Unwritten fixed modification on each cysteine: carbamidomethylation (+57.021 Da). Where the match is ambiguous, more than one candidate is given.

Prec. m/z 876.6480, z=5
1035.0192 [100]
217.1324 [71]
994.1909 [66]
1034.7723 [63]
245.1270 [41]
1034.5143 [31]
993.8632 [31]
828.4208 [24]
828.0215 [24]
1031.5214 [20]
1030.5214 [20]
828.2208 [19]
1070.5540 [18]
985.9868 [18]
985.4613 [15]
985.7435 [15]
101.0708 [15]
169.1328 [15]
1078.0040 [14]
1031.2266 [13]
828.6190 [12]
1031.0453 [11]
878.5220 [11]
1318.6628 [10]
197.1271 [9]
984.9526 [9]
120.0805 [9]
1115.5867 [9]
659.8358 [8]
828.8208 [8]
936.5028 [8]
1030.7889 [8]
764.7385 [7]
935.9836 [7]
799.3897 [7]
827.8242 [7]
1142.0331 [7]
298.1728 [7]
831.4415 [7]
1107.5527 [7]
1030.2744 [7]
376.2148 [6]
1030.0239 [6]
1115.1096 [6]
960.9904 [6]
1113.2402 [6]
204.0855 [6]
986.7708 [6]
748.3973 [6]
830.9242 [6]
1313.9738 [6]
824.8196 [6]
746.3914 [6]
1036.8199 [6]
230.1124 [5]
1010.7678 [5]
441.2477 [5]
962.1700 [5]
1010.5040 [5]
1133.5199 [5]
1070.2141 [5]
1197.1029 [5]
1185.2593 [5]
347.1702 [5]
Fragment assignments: 376.2148 = y3, 748.3973 = y6, 1318.6628 = y11, 659.8358 = y11 2+, 830.9242 = y15 2+, 935.9836 = y17 2+, 1030.0239 = y19 2+, 1115.1096 = y21 2+, 993.8632 = y27 3+, 1070.2141 = y29 3+, 827.8242 = y38 5+, 245.1270 = b2, 441.2477 = b4, 828.4208 = b8, 985.9868 = b18-NH3 2+, 217.1324 = a2, 298.1728 = int(PVT), 101.0708 = imm(Q), 120.0805 = imm(F), 828.0215 = y38 5+ iso1, 828.2208 = y38 5+ iso2, 994.1909 = y27 3+ iso1, 1070.5540 = y29 3+ iso1
What it could be:
  PFPVTTQGSQQTQPPQKHYGITSPISLAAPKETDCVLTQK: 0.90
Modifications: only the fixed ones
Elemental formula: C193H308N52O62S
Theoretical neutral mass: 4378.2267 Da
Precursor error: -5.3 ppm
Protein match: Poly(A) polymerase alpha (PAPOLA, P51003)
Protein positions: 2-41

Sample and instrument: Species: Homo sapiens. Recorded for this sample: extract: whole proteome; method: triplex SILAC (light/medium/heavy), basic reversed-phase fractionation, Q Exactive; silac mix: light lenalidomide 1 uM, medium lenalidomide 10 uM, heavy DMSO; fraction: 22. Digestion protease: trypsin. Fragmentation method: HCD.